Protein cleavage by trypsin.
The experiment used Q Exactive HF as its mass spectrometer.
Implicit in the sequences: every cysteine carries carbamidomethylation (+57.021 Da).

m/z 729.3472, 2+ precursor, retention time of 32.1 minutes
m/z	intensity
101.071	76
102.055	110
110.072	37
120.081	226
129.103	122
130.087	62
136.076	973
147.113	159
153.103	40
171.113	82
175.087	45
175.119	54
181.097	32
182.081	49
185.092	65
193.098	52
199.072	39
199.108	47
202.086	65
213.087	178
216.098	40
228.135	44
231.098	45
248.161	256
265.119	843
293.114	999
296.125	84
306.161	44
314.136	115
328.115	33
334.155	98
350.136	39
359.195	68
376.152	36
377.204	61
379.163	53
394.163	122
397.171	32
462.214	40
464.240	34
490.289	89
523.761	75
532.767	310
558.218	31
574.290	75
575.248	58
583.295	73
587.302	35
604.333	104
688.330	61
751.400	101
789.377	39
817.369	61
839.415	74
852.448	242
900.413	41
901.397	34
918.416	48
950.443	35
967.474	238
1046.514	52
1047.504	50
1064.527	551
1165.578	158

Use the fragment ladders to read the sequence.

Since the precursor at m/z 729.3472 has charge 2+, its neutral mass is 1456.680 Da.

For the y series, read from the C-terminus and start from water plus a proton (19.018):
y1 147.113: +128.095 = K
y2 248.161: +101.048 = T
y3 377.204: +129.043 = E
y4 490.289: +113.085 = L/I
y5 604.333: +114.044 = N
y6 751.400: +147.067 = F
y7 852.448: +101.048 = T
y8 967.474: +115.026 = D
y9 1064.527: +97.053 = P
y10 1165.578: +101.051 = T
Mass difference, last y ion to MH+: 292.11 = a mass that would fit E + Y

Reading from the N-terminal end, the b series starts at a proton (1.007):
b2 293.114: +292.107 = a mass that would fit E + Y
b3 394.163: +101.049 = T

Combined: (292.107 Da)TPDTFNLETK. These steps give only the mass of each gap. Read L as L or I.

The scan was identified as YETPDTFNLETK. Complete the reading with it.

292.107 Da is YE, whose residues add up to 292.106.
Total: 1456.672 Da calculated, 1456.680 Da from the precursor.

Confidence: high
Fragment annotation:
102.055: imm E
120.081: imm F
129.103: y1-H2O
130.087: y1-NH3
136.076: imm Y
147.113: y1
171.113: TP-CO internal
181.097: TP-H2O internal
185.092: PD-CO internal
199.108: TP internal
213.087: PD internal
228.135: NL internal
231.098: ET internal
248.161: y2
265.119: a2
293.114: b2
296.125: TPD-H2O internal
314.136: TPD internal
359.195: y3-H2O
376.152: b3-H2O
377.204: y3
394.163: b3
490.289: y4
523.761: y9-H2O++
532.767: y9++
574.290: y10-H2O++
575.248: PDTFN internal
583.295: y10++
587.302: y5-NH3
604.333: y5
688.330: PDTFNL internal
751.400: y6
852.448: y7
950.443: y8-NH3
967.474: y8
1046.514: y9-H2O
1047.504: y9-NH3
1064.527: y9
1165.578: y10